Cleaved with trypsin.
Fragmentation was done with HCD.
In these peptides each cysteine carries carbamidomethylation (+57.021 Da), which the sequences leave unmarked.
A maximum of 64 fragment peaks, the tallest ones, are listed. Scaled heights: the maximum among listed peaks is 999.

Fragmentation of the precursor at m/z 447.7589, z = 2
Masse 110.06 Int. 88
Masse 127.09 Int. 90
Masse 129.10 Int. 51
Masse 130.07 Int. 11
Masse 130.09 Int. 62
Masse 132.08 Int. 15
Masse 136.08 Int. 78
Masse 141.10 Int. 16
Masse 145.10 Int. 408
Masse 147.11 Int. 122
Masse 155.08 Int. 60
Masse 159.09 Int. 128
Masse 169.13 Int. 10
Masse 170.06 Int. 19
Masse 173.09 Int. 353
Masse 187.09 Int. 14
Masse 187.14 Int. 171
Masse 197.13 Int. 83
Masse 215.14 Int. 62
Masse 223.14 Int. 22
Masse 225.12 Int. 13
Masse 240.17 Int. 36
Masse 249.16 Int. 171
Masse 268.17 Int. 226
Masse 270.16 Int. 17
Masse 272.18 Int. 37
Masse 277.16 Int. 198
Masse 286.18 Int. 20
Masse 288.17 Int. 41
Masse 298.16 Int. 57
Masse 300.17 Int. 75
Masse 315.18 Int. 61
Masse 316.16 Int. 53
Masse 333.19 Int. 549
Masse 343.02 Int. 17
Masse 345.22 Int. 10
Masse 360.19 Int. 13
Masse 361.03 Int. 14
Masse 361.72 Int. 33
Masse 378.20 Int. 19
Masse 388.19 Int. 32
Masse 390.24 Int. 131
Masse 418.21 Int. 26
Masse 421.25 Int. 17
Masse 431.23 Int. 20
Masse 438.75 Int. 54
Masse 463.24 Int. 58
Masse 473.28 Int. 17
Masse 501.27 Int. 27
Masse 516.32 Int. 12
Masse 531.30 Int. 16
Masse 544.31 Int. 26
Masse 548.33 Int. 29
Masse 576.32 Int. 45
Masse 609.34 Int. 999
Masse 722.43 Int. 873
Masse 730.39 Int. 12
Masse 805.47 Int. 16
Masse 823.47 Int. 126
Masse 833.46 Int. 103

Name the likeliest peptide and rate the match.
ATIYLWK 0.98

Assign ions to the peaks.
y4 (609.34), y5 (722.43), y2 (333.19), a2 (145.10), b2 (173.09), b3-H2O (268.17), int. IY (277.16), int. IY-CO (249.16), int. TI-CO (187.14), int. IYL (390.24), imm. W (159.09), y6 (823.47), y1 (147.11), int. TI-H2O (197.13), imm. Y (136.08), int. LW (300.17), y1-NH3 (130.09), int. TI (215.14), y2-H2O (315.18), b2-H2O (155.08), int. YLW (463.24), precursor-H2O(2+) (438.75), y2-NH3 (316.16), y1-H2O (129.10), int. IYLW (576.32), int. LW-CO (272.18), y5(2+) (361.72), b5-H2O (544.31), b4-H2O (431.23), b3 (286.18), int. TIY (378.20), y6-H2O (805.47), int. TIY-H2O (360.19), b6-H2O (730.39)

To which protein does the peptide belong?
Phosphatidate phosphatase LPIN3 (LPIN3, Q9BQK8), residues 629 to 635.

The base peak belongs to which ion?
The ion y4 accounts for m/z 609.34: the last 4 residues (YLWK), charge 1+.